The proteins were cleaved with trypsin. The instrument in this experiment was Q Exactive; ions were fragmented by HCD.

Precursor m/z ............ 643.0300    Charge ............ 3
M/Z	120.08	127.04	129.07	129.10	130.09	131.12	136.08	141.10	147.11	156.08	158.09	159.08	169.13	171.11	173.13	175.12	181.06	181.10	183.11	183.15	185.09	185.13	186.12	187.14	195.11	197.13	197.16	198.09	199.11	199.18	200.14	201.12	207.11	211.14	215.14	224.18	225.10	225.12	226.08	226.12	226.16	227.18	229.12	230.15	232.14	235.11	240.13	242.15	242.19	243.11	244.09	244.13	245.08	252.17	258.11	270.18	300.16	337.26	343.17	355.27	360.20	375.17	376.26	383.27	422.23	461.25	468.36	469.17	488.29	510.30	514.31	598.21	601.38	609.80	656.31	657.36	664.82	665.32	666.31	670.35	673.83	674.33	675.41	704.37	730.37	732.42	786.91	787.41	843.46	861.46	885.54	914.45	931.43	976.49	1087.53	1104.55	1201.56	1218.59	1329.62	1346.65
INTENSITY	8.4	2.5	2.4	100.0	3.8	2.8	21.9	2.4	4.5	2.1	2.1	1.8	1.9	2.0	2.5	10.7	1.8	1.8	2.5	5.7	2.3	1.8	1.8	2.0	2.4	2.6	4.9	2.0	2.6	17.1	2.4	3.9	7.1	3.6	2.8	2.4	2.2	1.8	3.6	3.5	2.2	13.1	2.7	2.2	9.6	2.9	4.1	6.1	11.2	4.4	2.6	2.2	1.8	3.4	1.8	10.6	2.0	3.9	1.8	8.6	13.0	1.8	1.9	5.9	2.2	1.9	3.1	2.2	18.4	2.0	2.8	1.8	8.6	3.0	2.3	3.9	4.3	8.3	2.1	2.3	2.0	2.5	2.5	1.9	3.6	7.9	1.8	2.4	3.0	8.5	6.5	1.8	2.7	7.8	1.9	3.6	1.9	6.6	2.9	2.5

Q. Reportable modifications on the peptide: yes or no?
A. None.

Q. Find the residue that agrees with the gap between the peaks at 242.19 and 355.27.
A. The match is leucine or isoleucine (L/I): gap 113.08, residue mass 113.08.

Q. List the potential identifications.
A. IKLLIQNQDEMIKQGR - 98%

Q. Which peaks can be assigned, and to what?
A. y1-NH3 at 158.09; b3-H2O^2 at 169.13; y1 at 175.12; b2-H2O at 224.18; y2 at 232.14; b2 at 242.19; b3-H2O at 337.26; y3-NH3 at 343.17; b3 at 355.27; y3 at 360.20; y7-H2O^2 at 422.23; b4 at 468.36; y4 at 488.29; y5 at 601.38; y10^2 at 609.80; y11-H2O^2 at 664.82; y11-NH3^2 at 665.32; y11^2 at 673.83; y11^2 isotope at 674.33; y12^2 at 730.37; y6 at 732.42; y13^2 at 786.91; y13^2 isotope at 787.41; y14^2 at 843.46; y7 at 861.46; y8 at 976.49; y9-NH3 at 1087.53; y9 at 1104.55; y10-NH3 at 1201.56; y10 at 1218.59; y11-NH3 at 1329.62; y11 at 1346.65